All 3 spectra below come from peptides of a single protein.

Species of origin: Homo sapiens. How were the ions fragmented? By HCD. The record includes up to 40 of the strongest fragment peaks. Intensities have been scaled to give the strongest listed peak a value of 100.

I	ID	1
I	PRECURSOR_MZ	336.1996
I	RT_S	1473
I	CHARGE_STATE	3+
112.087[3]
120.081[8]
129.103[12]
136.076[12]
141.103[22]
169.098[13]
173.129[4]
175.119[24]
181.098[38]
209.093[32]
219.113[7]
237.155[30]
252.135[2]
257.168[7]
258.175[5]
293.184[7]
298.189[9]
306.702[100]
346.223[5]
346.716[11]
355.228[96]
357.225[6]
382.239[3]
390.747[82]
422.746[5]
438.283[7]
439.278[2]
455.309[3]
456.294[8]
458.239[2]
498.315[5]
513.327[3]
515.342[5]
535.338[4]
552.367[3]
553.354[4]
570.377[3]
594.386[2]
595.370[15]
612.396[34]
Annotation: imm. R-NH3 = 112.087 | internal-PA-CO = 141.103 | internal-PA = 169.098 | y1+ = 175.119 | b2-H2O+ = 209.093 | y6+++ = 237.155 | y4++ = 258.175 | y8+++ = 293.184 | y5-NH3++ = 298.189 | y5++ = 306.702 | y6-NH3++ = 346.716 | y6++ = 355.228 | y7++ = 390.747 | internal-PALR = 438.283 | y8++ = 439.278 | y4-NH3+ = 498.315 | y4+ = 515.342 | internal-PPALR = 535.338 | y5-NH3+ = 595.370 | y5+ = 612.396
Sequence: EPAPPALRR (high)

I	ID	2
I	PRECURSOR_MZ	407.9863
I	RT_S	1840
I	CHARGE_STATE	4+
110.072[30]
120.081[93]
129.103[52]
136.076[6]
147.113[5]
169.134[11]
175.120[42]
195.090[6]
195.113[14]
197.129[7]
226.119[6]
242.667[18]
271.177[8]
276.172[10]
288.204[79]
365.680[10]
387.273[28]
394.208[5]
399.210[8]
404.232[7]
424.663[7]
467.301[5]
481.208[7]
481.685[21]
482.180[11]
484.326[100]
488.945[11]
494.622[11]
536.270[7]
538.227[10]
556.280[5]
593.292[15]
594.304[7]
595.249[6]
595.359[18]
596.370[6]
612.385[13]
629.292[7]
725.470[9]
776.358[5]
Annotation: imm. F = 120.081 | internal-PV-CO = 169.134 | y1+ = 175.120 | internal-PV = 197.129 | internal-QP = 226.119 | y4++ = 242.667 | y2-NH3+ = 271.177 | b2+ = 276.172 | y2+ = 288.204 | y3+ = 387.273 | b3+ = 404.232 | y4-NH3+ = 467.301 | y4+ = 484.326 | y12+++ = 494.622 | y5-NH3+ = 595.359 | y5+ = 612.385 | y6+ = 725.470 | b6+ = 776.358
Sequence: FKQQEDKLQPVLR (high)

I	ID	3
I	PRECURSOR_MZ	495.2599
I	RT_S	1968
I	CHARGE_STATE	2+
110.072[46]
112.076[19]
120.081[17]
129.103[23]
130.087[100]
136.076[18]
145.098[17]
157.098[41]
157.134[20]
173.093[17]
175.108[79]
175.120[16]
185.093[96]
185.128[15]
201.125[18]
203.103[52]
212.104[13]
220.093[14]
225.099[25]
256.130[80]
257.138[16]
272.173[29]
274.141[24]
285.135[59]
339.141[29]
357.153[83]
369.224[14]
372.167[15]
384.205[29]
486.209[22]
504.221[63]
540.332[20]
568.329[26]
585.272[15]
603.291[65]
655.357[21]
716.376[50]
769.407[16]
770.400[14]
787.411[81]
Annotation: imm. H = 110.072 | imm. F = 120.081 | internal-TA-CO = 145.098 | internal-AL-CO = 157.134 | internal-TA = 173.093 | a2+ = 175.108 | b2-H2O+ = 185.093 | internal-AL = 185.128 | b2+ = 203.103 | y2+ = 220.093 | internal-HS = 225.099 | b3-H2O+ = 256.130 | internal-FH-CO = 257.138 | b3+ = 274.141 | internal-FH = 285.135 | y3-H2O+ = 339.141 | y3+ = 357.153 | internal-FHS = 372.167 | internal-VFH = 384.205 | y4-H2O+ = 486.209 | y4+ = 504.221 | y5+ = 603.291 | y6+ = 716.376 | y7-H2O+ = 769.407 | y7+ = 787.411
Sequence: TTALVFHSN (high)

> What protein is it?
Inhibitory synaptic factor 2A (INSYN2A, Q6ZSG2).

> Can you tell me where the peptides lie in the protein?
TTALVFHSN (170-178), EPAPPALRR (239-247), FKQQEDKLQPVLR (424-436).

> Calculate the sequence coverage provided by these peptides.
The sequence coverage is 31 of 479 residues, equal to 6%.